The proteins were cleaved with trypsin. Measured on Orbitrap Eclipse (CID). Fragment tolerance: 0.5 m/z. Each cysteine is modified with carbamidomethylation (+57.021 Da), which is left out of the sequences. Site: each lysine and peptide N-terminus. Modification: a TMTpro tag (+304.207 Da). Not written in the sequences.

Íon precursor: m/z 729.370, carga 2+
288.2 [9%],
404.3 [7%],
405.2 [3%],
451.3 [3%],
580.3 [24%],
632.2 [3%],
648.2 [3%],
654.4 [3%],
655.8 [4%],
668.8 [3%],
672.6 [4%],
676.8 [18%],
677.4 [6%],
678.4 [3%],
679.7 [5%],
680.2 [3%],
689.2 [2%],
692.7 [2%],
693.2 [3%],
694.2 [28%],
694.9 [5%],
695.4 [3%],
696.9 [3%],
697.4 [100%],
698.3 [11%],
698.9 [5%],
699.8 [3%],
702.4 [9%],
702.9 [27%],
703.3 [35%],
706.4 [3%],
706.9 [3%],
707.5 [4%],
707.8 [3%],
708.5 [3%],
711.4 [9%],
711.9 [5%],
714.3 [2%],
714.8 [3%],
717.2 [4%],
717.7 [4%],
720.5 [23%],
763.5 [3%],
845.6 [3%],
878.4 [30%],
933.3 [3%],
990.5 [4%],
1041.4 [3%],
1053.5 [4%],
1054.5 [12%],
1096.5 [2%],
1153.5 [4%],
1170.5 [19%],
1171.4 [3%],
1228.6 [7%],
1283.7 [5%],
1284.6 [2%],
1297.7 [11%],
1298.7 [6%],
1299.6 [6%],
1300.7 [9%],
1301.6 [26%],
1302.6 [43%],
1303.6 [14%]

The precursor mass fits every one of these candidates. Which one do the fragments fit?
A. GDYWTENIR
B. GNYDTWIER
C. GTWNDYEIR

Result: C, GTWNDYEIR. Matched b and y ions per candidate: 5 for A, 3 for B and 10 for C.

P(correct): 0.99
Annotation:
mz,ion
288.2,y2 +IR
580.3,y4 +YE
1096.5,y8
763.5,b4
878.4,b5 +D
1041.4,b6 +Y
1170.5,b7 +E
1283.7,b8 +I
677.4,y5-H2O
1153.5,b7-NH3
720.5,precursor-H2O²⁺
1171.4,b7 13C
1284.6,b8 13C